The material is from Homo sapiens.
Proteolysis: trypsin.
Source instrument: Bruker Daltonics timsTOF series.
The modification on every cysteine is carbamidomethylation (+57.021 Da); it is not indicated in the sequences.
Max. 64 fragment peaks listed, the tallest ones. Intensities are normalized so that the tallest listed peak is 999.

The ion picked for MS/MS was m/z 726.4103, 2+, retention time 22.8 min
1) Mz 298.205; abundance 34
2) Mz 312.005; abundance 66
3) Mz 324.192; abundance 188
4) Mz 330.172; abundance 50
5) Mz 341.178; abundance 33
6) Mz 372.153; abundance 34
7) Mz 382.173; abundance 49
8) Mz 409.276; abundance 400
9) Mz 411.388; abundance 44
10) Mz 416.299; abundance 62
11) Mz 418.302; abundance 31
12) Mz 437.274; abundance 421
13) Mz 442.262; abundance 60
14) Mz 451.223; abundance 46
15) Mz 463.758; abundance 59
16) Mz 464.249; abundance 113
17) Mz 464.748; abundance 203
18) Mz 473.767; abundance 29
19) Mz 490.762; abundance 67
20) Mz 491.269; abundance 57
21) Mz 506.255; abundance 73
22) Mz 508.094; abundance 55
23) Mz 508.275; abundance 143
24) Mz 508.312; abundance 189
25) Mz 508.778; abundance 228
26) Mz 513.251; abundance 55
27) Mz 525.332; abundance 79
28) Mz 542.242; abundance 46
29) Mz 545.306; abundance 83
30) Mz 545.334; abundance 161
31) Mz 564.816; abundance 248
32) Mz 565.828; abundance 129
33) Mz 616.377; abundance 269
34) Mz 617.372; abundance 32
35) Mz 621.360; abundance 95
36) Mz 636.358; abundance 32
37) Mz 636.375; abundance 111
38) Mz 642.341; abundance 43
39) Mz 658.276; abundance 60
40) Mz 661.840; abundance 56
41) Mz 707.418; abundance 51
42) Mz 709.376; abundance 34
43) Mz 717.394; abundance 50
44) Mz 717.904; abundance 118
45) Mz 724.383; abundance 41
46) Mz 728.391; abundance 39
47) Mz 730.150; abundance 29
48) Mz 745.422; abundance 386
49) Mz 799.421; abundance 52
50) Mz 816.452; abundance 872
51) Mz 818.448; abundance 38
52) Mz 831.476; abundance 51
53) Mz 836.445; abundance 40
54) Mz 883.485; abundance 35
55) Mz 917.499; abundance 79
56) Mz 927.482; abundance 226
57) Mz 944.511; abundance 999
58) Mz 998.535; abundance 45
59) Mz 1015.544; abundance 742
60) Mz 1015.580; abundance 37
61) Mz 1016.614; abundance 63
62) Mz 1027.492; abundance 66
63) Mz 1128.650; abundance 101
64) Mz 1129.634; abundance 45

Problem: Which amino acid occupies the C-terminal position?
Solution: R, arginine.

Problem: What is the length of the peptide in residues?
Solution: It contains 13 residues.

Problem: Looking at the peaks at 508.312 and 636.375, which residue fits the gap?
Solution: Taking the difference yields 128.063, in agreement with glutamine (Q), residue mass 128.059.

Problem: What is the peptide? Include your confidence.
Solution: (pyro)-QVLLAQAEAEKIR
Confidence: 99%

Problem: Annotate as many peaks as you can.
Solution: 416.299: y3, 545.334: y4, 616.377: y5, 745.422: y6, 816.452: y7, 944.511: y8, 1015.544: y9, 508.275: y9++, 1128.650: y10, 564.816: y10++, 621.360: y11++, 324.192: b3, 437.274: b4, 508.312: b5, 636.375: b6, 707.418: b7, 836.445: b8, 728.391: y6-NH3, 799.421: y7-NH3, 927.482: y8-NH3, 463.758: y8-H2O++, 464.249: y8-NH3++, 998.535: y9-NH3, 818.448: b8-H2O, 409.276: a4, 717.904: p-NH3++, 442.262: AEKI internal

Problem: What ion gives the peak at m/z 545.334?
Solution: The peak at m/z 545.334 comes from y4, that is, the last 4 residues (EKIR), charge 1+.

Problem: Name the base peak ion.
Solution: The ion at m/z 944.511 is y8, corresponding to the last 8 residues (QAEAEKIR), charge 1+.